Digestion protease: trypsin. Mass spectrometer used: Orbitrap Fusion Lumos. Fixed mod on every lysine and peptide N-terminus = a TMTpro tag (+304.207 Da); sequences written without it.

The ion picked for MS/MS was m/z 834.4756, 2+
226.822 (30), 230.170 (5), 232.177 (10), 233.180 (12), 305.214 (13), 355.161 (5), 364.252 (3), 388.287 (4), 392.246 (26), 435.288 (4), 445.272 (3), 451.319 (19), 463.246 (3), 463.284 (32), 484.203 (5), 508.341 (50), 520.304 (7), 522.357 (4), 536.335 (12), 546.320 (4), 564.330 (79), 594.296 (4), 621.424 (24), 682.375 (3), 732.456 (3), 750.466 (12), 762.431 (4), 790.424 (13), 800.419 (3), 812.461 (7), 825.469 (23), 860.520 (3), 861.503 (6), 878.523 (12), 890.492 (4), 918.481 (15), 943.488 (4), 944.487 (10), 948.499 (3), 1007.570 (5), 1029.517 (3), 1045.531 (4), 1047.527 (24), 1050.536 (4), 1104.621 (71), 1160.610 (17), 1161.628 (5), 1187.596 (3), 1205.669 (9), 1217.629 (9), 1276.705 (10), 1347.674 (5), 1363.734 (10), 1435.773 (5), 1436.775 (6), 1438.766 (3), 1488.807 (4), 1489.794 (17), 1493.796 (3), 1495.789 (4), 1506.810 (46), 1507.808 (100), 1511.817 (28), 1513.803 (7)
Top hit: SATPEQELGK
Chance of being right: 99%
Mods: only the fixed ones
Monoisotopic mass: 1666.9387 Da
Error: -1.2 ppm
Explained intensity: 59%
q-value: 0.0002
Peak assignments:
| m/z | ion |
|---|---|
| 305.214 | cleaved tag |
| 355.161 | internal-PEQ |
| 364.252 | a1 |
| 392.246 | b1 |
| 435.288 | a2 |
| 445.272 | b2-18 |
| 451.319 | y1 |
| 463.284 | b2 |
| 484.203 | internal-PEQE |
| 508.341 | y2 |
| 536.335 | a3 |
| 546.320 | b3-18 |
| 564.330 | b3 |
| 621.424 | y3 |
| 732.456 | y4-18 |
| 750.466 | y4 |
| 762.431 | a5 |
| 790.424 | b5 |
| 825.469 | p-18(2+) |
| 860.520 | y5-18 |
| 861.503 | y5-17 |
| 878.523 | y5 |
| 890.492 | a6 |
| 918.481 | b6 |
| 1007.570 | y6 |
| 1029.517 | b7-18 |
| 1047.527 | b7 |
| 1104.621 | y7 |
| 1160.610 | b8 |
| 1205.669 | y8 |
| 1217.629 | b9 |
| 1276.705 | y9 |